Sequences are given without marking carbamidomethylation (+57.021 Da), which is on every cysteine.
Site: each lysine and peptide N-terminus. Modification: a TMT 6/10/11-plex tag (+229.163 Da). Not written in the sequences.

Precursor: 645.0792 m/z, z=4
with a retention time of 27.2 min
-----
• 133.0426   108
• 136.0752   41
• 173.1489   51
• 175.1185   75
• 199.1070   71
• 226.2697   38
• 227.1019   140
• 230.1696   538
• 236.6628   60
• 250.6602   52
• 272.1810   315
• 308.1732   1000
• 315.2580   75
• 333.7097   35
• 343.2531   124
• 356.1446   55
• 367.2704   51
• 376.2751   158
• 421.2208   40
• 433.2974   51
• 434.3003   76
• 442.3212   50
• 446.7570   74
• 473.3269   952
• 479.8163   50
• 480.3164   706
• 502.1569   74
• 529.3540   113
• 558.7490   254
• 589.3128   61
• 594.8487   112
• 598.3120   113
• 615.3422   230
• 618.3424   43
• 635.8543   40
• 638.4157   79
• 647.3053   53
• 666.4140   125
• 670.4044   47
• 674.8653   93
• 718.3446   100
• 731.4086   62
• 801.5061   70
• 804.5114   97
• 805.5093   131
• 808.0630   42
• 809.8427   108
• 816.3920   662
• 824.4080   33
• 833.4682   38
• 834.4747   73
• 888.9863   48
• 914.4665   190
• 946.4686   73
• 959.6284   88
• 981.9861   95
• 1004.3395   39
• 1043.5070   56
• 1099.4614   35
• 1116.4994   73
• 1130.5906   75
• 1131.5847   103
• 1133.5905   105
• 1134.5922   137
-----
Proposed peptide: RNDPECDLCGGDPEKK
Conf.: 99%
Alternatives: none
Precursor mass error: -2.1 ppm
Protein: E3 ubiquitin-protein ligase UHRF2 (UHRF2, Q96PU4)
Location: 326-341
Species: Homo sapiens
Neutral mass: 2576.288 Da
Stretches of unproven order: R1-N2, P4-E5, C6-D7, G10-D12, P13-E14
Matched peaks:
376.28	y1
367.27	y2²⁺
959.63	y4
480.32	y4²⁺
594.85	y7²⁺
674.87	y8²⁺
731.41	y9²⁺
981.99	y13²⁺
250.66	b2²⁺
615.34	b3
308.17	b3²⁺
421.22	b5²⁺
1116.50	b7
558.75	b7²⁺
809.84	b12²⁺
598.31	b3-NH3
824.41	b5-NH3
1099.46	b7-NH3
502.16	int DPEC
133.04	C(cam) immonium
230.17	whole tag

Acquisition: Species sampled: Homo sapiens. Conditions of this sample: strain: SaOS-2; material: osteosarcoma cells; tmt mix: MST4 overexpression and empty vector control, three replicates each. The proteins had been digested by trypsin. Instrument: Orbitrap Fusion; fragmentation: HCD.